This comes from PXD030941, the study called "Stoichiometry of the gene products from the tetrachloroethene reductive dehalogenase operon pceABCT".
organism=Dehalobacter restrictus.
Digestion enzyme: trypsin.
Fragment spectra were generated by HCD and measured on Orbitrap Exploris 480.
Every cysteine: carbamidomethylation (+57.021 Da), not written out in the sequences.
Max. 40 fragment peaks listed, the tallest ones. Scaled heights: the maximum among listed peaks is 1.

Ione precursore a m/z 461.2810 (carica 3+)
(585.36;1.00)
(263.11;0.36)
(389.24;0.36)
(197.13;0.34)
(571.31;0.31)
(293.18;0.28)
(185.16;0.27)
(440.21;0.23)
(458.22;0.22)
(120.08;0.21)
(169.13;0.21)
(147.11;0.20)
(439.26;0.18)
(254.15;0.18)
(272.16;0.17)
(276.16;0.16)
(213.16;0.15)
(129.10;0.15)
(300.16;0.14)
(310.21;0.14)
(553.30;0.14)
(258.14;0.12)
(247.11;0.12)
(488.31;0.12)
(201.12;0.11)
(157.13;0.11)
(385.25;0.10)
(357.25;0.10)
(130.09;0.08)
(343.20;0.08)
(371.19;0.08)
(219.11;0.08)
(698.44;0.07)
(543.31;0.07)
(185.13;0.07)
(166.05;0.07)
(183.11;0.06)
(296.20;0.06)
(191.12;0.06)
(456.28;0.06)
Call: ISAIADILPVLEK - 99%
Mods: none
Calculated monoisotopic mass: 1380.8228 Da
Precursor mass error: -1.2 ppm
Matched intensity: 80%
Organism: Dehalobacter restrictus
Neutral mass: 1380.821 Da
Stretches of unproven order: I1-S2
What each peak is: {"585.36": "y5", "389.24": "y3", "197.13": "int. PV", "571.31": "b6", "293.18": "y5²⁺", "185.16": "int. VL-CO", "169.13": "int. PV-CO", "147.11": "y1", "439.26": "int. DILP", "254.15": "b3-H2O", "272.16": "b3", "276.16": "y2", "213.16": "int. VL", "129.10": "y1-H2O", "300.16": "int. IAD", "310.21": "int. LPV", "553.30": "b6-H2O", "258.14": "y2-H2O", "488.31": "y4", "201.12": "b2", "157.13": "int. AI-CO", "385.25": "b4", "357.25": "a4", "130.09": "y1-NH3", "343.20": "int. SAIA", "371.19": "int. AIAD", "698.44": "y6", "543.31": "a6", "185.13": "int. AI", "183.11": "b2-H2O", "456.28": "b5"}